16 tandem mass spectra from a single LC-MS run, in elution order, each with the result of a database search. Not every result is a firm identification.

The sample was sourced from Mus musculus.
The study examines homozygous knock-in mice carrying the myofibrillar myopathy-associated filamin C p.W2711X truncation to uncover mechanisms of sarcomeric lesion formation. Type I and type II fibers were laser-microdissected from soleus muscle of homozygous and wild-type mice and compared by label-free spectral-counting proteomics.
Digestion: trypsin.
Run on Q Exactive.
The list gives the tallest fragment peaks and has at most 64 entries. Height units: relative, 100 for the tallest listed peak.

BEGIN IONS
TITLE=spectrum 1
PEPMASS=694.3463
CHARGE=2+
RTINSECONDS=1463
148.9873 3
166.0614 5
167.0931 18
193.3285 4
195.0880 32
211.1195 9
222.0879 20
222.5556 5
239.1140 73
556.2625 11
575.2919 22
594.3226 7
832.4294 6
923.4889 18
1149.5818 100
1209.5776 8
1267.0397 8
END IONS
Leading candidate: THPETLDK[Carbamidomethyl]FDK, 0.20; THPETLDKFD[Carbamidomethyl]K, 0.15
Peaks accounted for for the first candidate:
ion	m/z
a2	211.1195
b2	239.1140
int. PETLD	556.2625
y9++	575.2919
y4	594.3226
y7	923.4889
y9	1149.5818

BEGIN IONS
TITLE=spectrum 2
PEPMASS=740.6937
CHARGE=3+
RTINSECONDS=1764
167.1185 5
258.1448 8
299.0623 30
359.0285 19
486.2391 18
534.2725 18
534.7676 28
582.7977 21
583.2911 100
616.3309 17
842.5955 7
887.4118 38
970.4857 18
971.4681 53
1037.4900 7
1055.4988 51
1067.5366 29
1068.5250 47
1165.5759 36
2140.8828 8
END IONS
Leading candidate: KEENEVSAPAPPPEEPN[Deamidated]KEK, 0.65
Peaks accounted for:
ion	m/z
b2	258.1448
y8++	486.2391
y9++	534.7676
y10++	583.2911
y5	616.3309
b8	887.4118
y8	971.4681
b19++	1037.4900
b10	1055.4988
y9	1068.5250
y10	1165.5759

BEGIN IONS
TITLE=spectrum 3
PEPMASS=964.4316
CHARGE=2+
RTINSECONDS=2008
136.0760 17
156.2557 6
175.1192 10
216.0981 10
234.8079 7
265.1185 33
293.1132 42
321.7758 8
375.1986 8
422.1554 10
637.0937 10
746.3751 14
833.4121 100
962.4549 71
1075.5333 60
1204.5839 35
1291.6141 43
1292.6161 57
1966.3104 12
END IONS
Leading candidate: YEESQSELESSQK[Formyl]EAR, 0.90
PTMs: formylation on K13; Chemical formula: C78H122N22O35; Precursor error: +2.3 ppm
Peaks accounted for:
ion	m/z
imm Y	136.0760
y1	175.1192
int. SQ	216.0981
a2	265.1185
b2	293.1132
y3	375.1986
b3	422.1554
y6	746.3751
y7	833.4121
y8	962.4549
y9	1075.5333
y10	1204.5839
y11	1291.6141
y11 M+1	1292.6161

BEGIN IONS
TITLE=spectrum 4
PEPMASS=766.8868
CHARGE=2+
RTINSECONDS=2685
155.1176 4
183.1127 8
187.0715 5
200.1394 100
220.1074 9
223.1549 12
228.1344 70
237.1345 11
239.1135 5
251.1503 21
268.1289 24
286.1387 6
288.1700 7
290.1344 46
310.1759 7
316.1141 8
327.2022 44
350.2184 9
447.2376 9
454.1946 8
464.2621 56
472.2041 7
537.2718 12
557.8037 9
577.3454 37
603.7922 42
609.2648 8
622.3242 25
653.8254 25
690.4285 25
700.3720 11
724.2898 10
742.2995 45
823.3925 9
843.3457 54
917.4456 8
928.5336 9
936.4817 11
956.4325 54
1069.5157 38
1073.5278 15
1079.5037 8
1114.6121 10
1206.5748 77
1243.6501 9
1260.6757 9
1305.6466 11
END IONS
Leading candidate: NLVHIITHGEEK[Formyl]D, 0.90
PTMs: formylation on K12; Chemical formula: C66H105N19O23; Precursor error: -2.6 ppm; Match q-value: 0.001
Peaks accounted for:
ion	m/z
int. GE	187.0715
a2	200.1394
int. HI-CO	223.1549
b2	228.1344
int. VH	237.1345
int. TH	239.1135
int. HI	251.1503
int. EK[Formyl]-H2O	268.1289
int. EK[Formyl]	286.1387
y2	290.1344
b3-NH3	310.1759
int. GEE	316.1141
b3	327.2022
int. LVH	350.2184
b4-NH3	447.2376
b4	464.2621
int. GEEK[Formyl]	472.2041
b10++	557.8037
b5	577.3454
y10++	603.7922
b11++	622.3242
b6	690.4285
b12++	700.3720
y6-H2O	724.2898
y6	742.2995
y7	843.3457
b8	928.5336
y8	956.4325
y9	1069.5157
y10	1206.5748
b11	1243.6501
y11	1305.6466

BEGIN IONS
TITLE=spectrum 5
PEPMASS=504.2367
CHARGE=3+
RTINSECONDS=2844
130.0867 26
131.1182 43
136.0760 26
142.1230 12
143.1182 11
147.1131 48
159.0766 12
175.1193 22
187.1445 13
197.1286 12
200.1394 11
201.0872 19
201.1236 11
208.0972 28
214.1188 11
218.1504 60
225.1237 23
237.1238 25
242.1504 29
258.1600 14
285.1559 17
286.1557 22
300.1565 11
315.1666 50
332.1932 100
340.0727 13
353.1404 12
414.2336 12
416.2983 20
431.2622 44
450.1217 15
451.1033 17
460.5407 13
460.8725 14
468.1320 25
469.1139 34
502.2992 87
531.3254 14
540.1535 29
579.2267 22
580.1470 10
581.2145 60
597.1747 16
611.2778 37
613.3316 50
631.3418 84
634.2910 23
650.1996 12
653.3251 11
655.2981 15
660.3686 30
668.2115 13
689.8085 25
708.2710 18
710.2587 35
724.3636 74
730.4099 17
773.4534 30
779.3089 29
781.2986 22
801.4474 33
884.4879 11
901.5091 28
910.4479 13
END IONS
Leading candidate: LQDAEEAVEAVNAK plus an aluminium ion in place of three protons (+23.958 Da), site not determined, 0.90
Peaks accounted for:
ion	m/z
y1-NH3	130.0867
y1	147.1131
y2-H2O	200.1394
int. AE	201.0872
y2-NH3	201.1236
int. VN	214.1188
y2	218.1504
b2-NH3	225.1237
b2	242.1504
int. AVN	285.1559
int. AVE	300.1565
y3-NH3	315.1666
y3	332.1932
y4-NH3	414.2336
y4	431.2622
int. DAEE[Cation:Al]	469.1139
y5	502.2992
y6-H2O	613.3316
y6	631.3418
b6	710.2587
y7	730.4099
b7	781.2986
y8	801.4474

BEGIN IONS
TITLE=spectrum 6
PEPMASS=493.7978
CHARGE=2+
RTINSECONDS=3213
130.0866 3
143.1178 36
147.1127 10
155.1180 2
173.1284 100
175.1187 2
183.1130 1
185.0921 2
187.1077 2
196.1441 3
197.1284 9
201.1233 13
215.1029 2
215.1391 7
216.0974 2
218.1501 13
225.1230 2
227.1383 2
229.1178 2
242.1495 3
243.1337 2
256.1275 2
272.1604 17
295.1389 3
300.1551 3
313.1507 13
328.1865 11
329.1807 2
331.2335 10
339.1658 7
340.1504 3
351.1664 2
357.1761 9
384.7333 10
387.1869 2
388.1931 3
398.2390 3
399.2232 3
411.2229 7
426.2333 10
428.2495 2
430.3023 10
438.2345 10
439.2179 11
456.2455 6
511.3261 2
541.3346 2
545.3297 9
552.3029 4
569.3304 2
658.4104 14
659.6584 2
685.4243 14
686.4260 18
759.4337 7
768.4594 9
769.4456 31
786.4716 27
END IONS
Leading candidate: TVQLDVLAK, 0.99
PTMs: none; Chemical formula: C44H79N11O14; Precursor error: +0.3 ppm; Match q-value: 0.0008
Peaks accounted for:
ion	m/z
y1-NH3	130.0866
y1	147.1127
a2	173.1284
b2-H2O	183.1130
int. DV-CO	187.1077
b2	201.1233
int. DV	215.1029
y2	218.1501
int. LD	229.1178
int. QL	242.1495
int. LDV	328.1865
b3	329.1807
y3	331.2335
int. QLD	357.1761
y7-H2O++	384.7333
int. DVLA	399.2232
y4	430.3023
int. VQLD	456.2455
y5	545.3297
y6	658.4104
y7-H2O	768.4594
b7	769.4456
y7	786.4716

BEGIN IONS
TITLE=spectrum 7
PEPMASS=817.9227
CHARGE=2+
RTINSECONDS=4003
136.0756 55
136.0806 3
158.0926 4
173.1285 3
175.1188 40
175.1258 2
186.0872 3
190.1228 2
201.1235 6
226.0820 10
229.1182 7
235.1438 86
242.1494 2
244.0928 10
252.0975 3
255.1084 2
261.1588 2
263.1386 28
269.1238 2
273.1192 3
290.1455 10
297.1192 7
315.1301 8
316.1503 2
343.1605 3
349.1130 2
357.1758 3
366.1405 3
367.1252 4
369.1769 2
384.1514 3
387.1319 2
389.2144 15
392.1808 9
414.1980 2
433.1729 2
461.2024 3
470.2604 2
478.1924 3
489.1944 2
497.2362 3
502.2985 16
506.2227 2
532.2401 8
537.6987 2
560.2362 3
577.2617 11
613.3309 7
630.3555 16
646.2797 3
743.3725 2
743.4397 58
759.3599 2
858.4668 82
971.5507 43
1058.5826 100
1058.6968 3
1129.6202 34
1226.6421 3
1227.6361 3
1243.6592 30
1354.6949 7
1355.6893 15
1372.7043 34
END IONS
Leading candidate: YVENASIDIQIVDR, 0.99
PTMs: none; Chemical formula: C71H115N19O25; Precursor error: -0.2 ppm; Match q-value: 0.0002
Peaks accounted for:
ion	m/z
imm Y	136.0756
y1-NH3	158.0926
int. SI-CO	173.1285
y1	175.1188
int. NA	186.0872
int. SI	201.1235
int. EN-H2O	226.0820
int. VE	229.1182
a2	235.1438
int. IQ	242.1494
int. EN	244.0928
b2	263.1386
y2-NH3	273.1192
y2	290.1455
int. ENA-H2O	297.1192
int. ENA	315.1301
int. SID	316.1503
int. VEN	343.1605
int. DIQ	357.1758
y3	389.2144
b3	392.1808
int. VENA	414.1980
int. IDIQ	470.2604
b4-NH3	489.1944
y4	502.2985
b4	506.2227
b5-NH3	560.2362
b5	577.2617
y5-NH3	613.3309
y5	630.3555
b6-H2O	646.2797
y6	743.4397
b7-H2O	759.3599
y7	858.4668
y8	971.5507
y9	1058.5826
y10	1129.6202
y11-NH3	1226.6421
y11-NH3 M+1	1227.6361
y11	1243.6592
y12-H2O	1354.6949
y12-NH3	1355.6893
y12	1372.7043

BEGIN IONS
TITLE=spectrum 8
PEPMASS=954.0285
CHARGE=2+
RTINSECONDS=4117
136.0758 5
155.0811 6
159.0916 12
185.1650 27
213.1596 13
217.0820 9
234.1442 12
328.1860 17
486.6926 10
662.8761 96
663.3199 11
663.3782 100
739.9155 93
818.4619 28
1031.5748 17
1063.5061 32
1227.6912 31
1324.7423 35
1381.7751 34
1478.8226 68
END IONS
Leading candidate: VLDTPGPPVNVTVK[Formyl]EVSK, 0.90
PTMs: formylation on K14; Chemical formula: C85H143N21O28; Precursor error: +0.7 ppm
Peaks accounted for:
ion	m/z
int. PG	155.0811
a2	185.1650
b2	213.1596
int. DT	217.0820
y2	234.1442
b3	328.1860
y12++	662.8761
y12++ M+1	663.3782
y14++	739.9155
y7	818.4619
y9	1031.5748
y11	1227.6912
y12	1324.7423
y13	1381.7751
y14	1478.8226

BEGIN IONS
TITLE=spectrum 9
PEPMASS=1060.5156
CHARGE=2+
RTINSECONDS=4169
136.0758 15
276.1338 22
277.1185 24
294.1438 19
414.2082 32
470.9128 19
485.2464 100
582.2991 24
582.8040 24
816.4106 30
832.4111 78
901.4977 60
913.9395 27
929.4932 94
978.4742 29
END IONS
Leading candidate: RQEAPPHIFSISDNAYQF, 0.90
PTMs: none; Chemical formula: C96H138N26O29; Precursor error: +2.0 ppm; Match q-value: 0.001
Peaks accounted for:
ion	m/z
imm Y	136.0758
y2-H2O	276.1338
y2-NH3	277.1185
y2	294.1438
b3	414.2082
b4	485.2464
b5	582.2991
b7	816.4106
b15++	832.4111
a8	901.4977
b16++	913.9395
b8	929.4932

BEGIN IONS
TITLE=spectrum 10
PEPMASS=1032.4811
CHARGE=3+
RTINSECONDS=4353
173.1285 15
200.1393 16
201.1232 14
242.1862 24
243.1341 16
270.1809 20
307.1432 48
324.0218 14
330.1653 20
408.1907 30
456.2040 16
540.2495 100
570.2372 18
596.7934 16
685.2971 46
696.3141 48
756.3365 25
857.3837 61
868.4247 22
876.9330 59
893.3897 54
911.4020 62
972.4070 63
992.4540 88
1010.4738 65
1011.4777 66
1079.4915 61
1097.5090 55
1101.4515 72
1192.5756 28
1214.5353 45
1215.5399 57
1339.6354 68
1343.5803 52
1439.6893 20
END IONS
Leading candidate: [Carbamidomethyl]-LVC[Carbamidomethyl]HENTVSLEVSNLELEDTANYTC[Carbamidomethyl]K, 0.75
Peaks accounted for:
ion	m/z
int. TV-CO	173.1285
int. TV	201.1232
a2	242.1862
int. LE	243.1341
b2	270.1809
y2	307.1432
int. SLE	330.1653
y3	408.1907
b7++	456.2040
b9-H2O++	540.2495
b10-H2O++	596.7934
y5	685.2971
b5	696.3141
y6	756.3365
y7	857.3837
b15-NH3++	868.4247
b15++	876.9330
b7-H2O	893.3897
b7	911.4020
y8	972.4070
b8-H2O	992.4540
b8	1010.4738
b8 M+1	1011.4777
b9-H2O	1079.4915
b9	1097.5090
y9	1101.4515
b10-H2O	1192.5756
y10	1214.5353
y10 M+1	1215.5399
b11	1339.6354
y11	1343.5803

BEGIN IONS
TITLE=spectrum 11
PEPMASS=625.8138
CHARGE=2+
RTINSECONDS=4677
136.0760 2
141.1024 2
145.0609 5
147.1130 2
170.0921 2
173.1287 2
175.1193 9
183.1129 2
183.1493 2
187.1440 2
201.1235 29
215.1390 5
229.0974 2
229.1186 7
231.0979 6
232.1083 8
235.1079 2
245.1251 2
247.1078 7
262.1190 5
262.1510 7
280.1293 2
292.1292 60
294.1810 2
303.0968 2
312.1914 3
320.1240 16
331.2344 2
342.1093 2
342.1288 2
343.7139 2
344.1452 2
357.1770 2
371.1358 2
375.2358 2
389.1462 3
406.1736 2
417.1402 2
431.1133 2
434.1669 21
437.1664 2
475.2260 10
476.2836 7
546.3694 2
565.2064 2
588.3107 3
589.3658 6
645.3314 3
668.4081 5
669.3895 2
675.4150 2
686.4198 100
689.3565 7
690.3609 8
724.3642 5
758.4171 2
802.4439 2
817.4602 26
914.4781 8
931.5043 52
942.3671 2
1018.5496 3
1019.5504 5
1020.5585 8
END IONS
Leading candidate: [Carbamidomethyl]-DFNMPLTISR, 0.55; D[Carbamidomethyl]FNMPLTISR, 0.10
Peaks accounted for for the first candidate:
ion	m/z
a1	145.0609
int. IS-CO	173.1287
y1	175.1193
int. IS-H2O	183.1129
int. LT-CO	187.1440
int. IS	201.1235
int. LT	215.1390
y2-NH3	245.1251
int. FN	262.1190
y2	262.1510
a2	292.1292
int. PLT-H2O	294.1810
int. PLT	312.1914
b2	320.1240
y6++	343.7139
y3	375.2358
a3	406.1736
b3-NH3	417.1402
b3	434.1669
y4	476.2836
b4	565.2064
y5	589.3658
y6-H2O	668.4081
y6-NH3	669.3895
y6	686.4198
y7	817.4602
y8-NH3	914.4781
y8	931.5043

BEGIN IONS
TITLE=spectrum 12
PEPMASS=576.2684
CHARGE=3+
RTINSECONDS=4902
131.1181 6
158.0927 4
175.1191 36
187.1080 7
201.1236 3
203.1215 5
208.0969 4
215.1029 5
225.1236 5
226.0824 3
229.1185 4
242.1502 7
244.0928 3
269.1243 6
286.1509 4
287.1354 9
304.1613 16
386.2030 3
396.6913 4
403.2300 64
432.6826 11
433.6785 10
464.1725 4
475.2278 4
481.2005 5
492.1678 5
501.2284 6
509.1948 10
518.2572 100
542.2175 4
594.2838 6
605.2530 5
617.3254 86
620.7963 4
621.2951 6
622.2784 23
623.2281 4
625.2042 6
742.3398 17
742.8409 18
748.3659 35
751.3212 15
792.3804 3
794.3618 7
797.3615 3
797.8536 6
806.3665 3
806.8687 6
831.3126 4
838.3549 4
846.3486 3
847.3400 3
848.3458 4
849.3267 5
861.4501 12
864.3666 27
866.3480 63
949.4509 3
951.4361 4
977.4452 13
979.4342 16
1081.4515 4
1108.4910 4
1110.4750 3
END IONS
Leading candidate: LQNEIEDLMVDVER with an aluminium ion in place of three protons (+23.958 Da); the site is not settled, 0.90
Peaks accounted for:
ion	m/z
y1-NH3	158.0927
y1	175.1191
int. VD-CO	187.1080
int. DL-CO	201.1236
int. VD	215.1029
b2-NH3	225.1236
int. DL	229.1185
b2	242.1502
y2-H2O	286.1509
y2-NH3	287.1354
y2	304.1613
y3-NH3	386.2030
y3	403.2300
a4	481.2005
b4-NH3	492.1678
y4-NH3	501.2284
b4	509.1948
y4	518.2572
a5	594.2838
b5-NH3	605.2530
y5	617.3254
b5	622.2784
y6	748.3659
b6	751.3212
a7	838.3549
b7-NH3	849.3267
y7	861.4501
b7	866.3480
a8	951.4361
b8	979.4342
b9	1110.4750

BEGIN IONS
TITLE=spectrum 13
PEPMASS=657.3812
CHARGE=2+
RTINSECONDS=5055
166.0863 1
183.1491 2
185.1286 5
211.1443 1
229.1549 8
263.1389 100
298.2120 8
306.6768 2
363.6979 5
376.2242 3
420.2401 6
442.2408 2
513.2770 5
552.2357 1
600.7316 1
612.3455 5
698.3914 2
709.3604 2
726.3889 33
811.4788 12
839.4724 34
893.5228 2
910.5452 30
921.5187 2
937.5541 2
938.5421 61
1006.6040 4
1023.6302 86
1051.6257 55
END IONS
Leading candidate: RVGEAVNLVIPF, 0.99
PTMs: none; Chemical formula: C61H100N16O16; Precursor error: -1.9 ppm; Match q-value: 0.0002
Peaks accounted for:
ion	m/z
y1	166.0863
int. IP-CO	183.1491
int. IP	211.1443
y2	263.1389
b6++	306.6768
b7++	363.6979
y3	376.2242
b8++	420.2401
b4	442.2408
b5	513.2770
b6	612.3455
a7	698.3914
b7-NH3	709.3604
b7	726.3889
a8	811.4788
b8	839.4724
a9	910.5452
b9-NH3	921.5187
b9	938.5421
a10	1023.6302
b10	1051.6257

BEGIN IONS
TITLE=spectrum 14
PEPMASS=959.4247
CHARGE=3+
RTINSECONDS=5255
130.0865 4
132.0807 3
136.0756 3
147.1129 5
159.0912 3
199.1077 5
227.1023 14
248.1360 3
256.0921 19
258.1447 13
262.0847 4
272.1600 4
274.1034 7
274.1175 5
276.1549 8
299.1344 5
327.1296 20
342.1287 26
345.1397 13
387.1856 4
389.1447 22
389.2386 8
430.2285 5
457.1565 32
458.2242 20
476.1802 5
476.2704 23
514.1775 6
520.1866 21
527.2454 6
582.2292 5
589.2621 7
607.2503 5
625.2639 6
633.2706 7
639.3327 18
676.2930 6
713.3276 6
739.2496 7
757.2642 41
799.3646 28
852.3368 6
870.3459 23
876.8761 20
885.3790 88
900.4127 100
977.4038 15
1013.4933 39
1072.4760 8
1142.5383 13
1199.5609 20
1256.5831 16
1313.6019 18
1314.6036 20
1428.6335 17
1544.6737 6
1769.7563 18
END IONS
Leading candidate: ADSAIMSW[Oxidation]DIPEDDGGGEITC[Carbamidomethyl]YSIEK isolated at M+1, 0.50; ADSAIMSWDIP[Oxidation]EDDGGGEITC[Carbamidomethyl]YSIEK isolated at M+1, 0.40
Peaks accounted for for the first candidate:
ion	m/z
y1-NH3	130.0865
imm Y	136.0756
y1	147.1129
imm W	159.0912
int. PE-CO	199.1077
int. PE	227.1023
b3-H2O	256.0921
y2-H2O	258.1447
int. TC[Carbamidomethyl]	262.0847
int. SAI	272.1600
b3	274.1034
y2	276.1549
b4-H2O	327.1296
int. PED	342.1287
b4	345.1397
int. DSAI	387.1856
y3	389.2386
a5	430.2285
int. PEDD	457.1565
b5	458.2242
y4	476.2704
int. PEDDG	514.1775
b6	589.2621
y5	639.3327
b7	676.2930
y6	799.3646
y16++	885.3790
y7	900.4127
y8	1013.4933
y9	1142.5383
y10	1199.5609
y11	1256.5831
y12	1313.6019
y12 M+1	1314.6036
y13	1428.6335
y16	1769.7563

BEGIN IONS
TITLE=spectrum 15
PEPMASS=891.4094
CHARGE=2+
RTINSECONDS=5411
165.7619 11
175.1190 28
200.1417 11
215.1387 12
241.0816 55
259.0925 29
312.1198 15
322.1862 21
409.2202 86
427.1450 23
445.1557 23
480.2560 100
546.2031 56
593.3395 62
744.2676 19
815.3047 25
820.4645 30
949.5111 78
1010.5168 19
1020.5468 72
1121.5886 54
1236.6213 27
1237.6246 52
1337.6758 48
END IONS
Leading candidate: [Formyl]-ETADTDTAEQVIASFR, 0.75; ET[Formyl]ADTDTAEQVIASFR, 0.15
Peaks accounted for for the first candidate:
ion	m/z
y1	175.1190
b2-H2O	241.0816
b2	259.0925
b3-H2O	312.1198
y2	322.1862
y3	409.2202
b4-H2O	427.1450
b4	445.1557
y4	480.2560
b5	546.2031
y5	593.3395
b7-H2O	744.2676
b8-H2O	815.3047
y7	820.4645
y8	949.5111
y9	1020.5468
y10	1121.5886
y11	1236.6213
y12	1337.6758

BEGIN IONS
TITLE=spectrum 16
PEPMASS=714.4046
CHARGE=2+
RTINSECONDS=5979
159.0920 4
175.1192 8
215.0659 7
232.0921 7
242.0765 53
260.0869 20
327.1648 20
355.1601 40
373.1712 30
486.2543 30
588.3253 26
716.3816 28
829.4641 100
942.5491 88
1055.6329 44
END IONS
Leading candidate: [Carbamidomethyl]-DSLLIIQWNIR, 0.70
Peaks accounted for:
ion	m/z
imm W	159.0920
y1	175.1192
a2	232.0921
b2-H2O	242.0765
b2	260.0869
b3-H2O	355.1601
b3	373.1712
b4	486.2543
y4	588.3253
y5	716.3816
y6	829.4641
y7	942.5491
y8	1055.6329